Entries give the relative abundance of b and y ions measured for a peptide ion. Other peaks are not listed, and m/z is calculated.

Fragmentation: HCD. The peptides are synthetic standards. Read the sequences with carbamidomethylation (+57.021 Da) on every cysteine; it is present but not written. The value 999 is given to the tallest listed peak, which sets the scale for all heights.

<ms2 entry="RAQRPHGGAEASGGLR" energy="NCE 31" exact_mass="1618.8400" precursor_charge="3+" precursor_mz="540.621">
<Mz>175.119 256.656 373.712 402.246 489.278 506.252 512.305 530.773 554.778 560.315 566.292 609.808 632.829 638.319 666.829 689.358 696.858 723.371 732.377 760.395 817.416 874.438 1108.549</Mz>
<h>430 210 90 50 90 70 110 400 90 330 140 140 40 150 999 100 140 500 579 70 130 310 140</h>
<ion>"y1" "b4++" "b6++" "y4" "y5" "y11++" "b4" "b10++" "y12++" "y6" "b11++" "b12++" "y13++" "b13++" "b14++" "y7" "y14++" "b15++" "y15++" "y8" "y9" "y10" "y12"</ion>
</ms2>

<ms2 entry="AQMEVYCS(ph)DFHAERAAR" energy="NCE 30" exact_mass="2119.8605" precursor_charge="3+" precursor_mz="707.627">
<Mz>175.119 200.103 317.193 331.143 405.720 460.186 473.294 479.254 536.768 559.254 620.267 700.282 781.814 810.433 831.348 895.869 957.501 961.390</Mz>
<h>120 999 50 130 50 120 50 380 100 50 60 40 310 40 260 150 80 400</h>
<ion>"y1" "b2" "y3" "b3" "y7++" "b4" "y4" "y8++" "y9++" "b5" "y10++" "y11++" "y12++" "y7" "y13++" "y14++" "y8" "y15++"</ion>
</ms2>

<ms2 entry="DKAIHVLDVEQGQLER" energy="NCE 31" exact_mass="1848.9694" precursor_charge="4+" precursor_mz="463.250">
<Mz>175.119 209.126 244.129 304.162 389.235 417.246 428.250 446.748 496.282 545.304 560.803 565.309 602.326 664.378 730.384 777.462 892.489 991.557</Mz>
<h>549 30 30 420 140 899 40 999 380 270 420 180 779 130 190 60 240 200</h>
<ion>"y1" "y3++" "b2" "y2" "b7++" "y3" "b4" "b8++" "b9++" "y4" "b10++" "b5" "y5" "b6" "y6" "b7" "b8" "b9"</ion>
</ms2>

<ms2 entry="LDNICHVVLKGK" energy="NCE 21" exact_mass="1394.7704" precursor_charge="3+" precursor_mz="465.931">
<Mz>204.134 229.118 343.161 377.171 390.758 426.705 445.313 456.245 470.773 527.315 532.781 544.382 584.337 641.850 643.450 951.472</Mz>
<h>30 210 50 20 20 40 40 20 190 120 10 70 889 999 30 10</h>
<ion>"y2" "b2" "b3" "b6++" "y7++" "b7++" "y4" "b4" "y8++" "y9++" "b9++" "y5" "y10++" "y11++" "y6" "b8"</ion>
</ms2>

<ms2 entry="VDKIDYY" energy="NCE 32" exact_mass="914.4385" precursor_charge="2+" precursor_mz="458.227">
<Mz>182.081 215.103 286.158 343.198 345.145 456.282 460.171 571.309 573.255 701.350 734.372 816.377</Mz>
<h>999 100 30 100 200 110 20 270 30 190 120 390</h>
<ion>"y1" "b2" "b5++" "b3" "y2" "b4" "y3" "b5" "y4" "y5" "b6" "y6"</ion>
</ms2>

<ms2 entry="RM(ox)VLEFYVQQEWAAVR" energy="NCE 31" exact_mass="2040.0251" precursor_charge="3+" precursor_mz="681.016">
<Mz>175.119 274.187 301.674 323.173 345.224 396.707 403.212 416.262 478.239 494.254 516.296 527.773 591.802 602.341 645.339 655.832 720.353 731.383 763.375 792.407 813.393 859.442 955.471 987.501 1054.539 1086.569 1182.598 1249.632 1439.699</Mz>
<h>280 110 20 30 240 40 30 400 70 20 70 30 10 769 480 40 20 629 30 999 20 809 919 679 310 190 90 30 30</h>
<ion>"y1" "y2" "y5++" "b5++" "y3" "b6++" "b3" "y4" "b7++" "y8++" "b4" "b8++" "b9++" "y5" "b5" "b10++" "b11++" "y6" "y12++" "b6" "b12++" "y7" "b7" "y8" "b8" "y9" "b9" "y10" "b11"</ion>
</ms2>

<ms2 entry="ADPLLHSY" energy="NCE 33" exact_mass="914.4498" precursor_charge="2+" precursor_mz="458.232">
<Mz>182.081 187.071 269.113 284.124 365.200 406.172 519.256 632.340 729.393</Mz>
<h>270 320 230 20 999 529 350 370 350</h>
<ion>"y1" "b2" "y2" "b3" "y6++" "y3" "y4" "y5" "y6"</ion>
</ms2>

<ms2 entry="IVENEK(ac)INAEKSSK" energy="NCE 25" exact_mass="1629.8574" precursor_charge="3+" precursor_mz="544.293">
<Mz>147.113 213.160 342.202 523.796 588.317 645.338 709.860 755.393 759.394 763.394 876.479</Mz>
<h>20 130 10 20 30 130 999 10 330 30 20</h>
<ion>"y1" "b2" "b3" "y9++" "y10++" "y11++" "y12++" "b6" "y13++" "y7" "y8"</ion>
</ms2>

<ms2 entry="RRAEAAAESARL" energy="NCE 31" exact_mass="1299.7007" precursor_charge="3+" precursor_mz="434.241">
<Mz>132.102 157.108 257.148 292.667 328.185 359.240 363.704 428.225 446.272 471.741 507.260 575.315 646.352 717.389 788.426</Mz>
<h>205 77 743 282 230 154 230 999 819 538 410 768 743 282 333</h>
<ion>"y1" "b2++" "b4++" "b5++" "b6++" "y3" "b7++" "b8++" "y4" "b9++" "b10++" "y5" "y6" "y7" "y8"</ion>
</ms2>

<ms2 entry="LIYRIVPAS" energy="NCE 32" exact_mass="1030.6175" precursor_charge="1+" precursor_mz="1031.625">
<Mz>227.175 274.140 373.208 546.340 642.393 659.424 758.492 926.582</Mz>
<h>313 298 283 999 895 343 879 552</h>
<ion>"b2" "y3" "y4" "b4" "y6" "b5" "b6" "b8"</ion>
</ms2>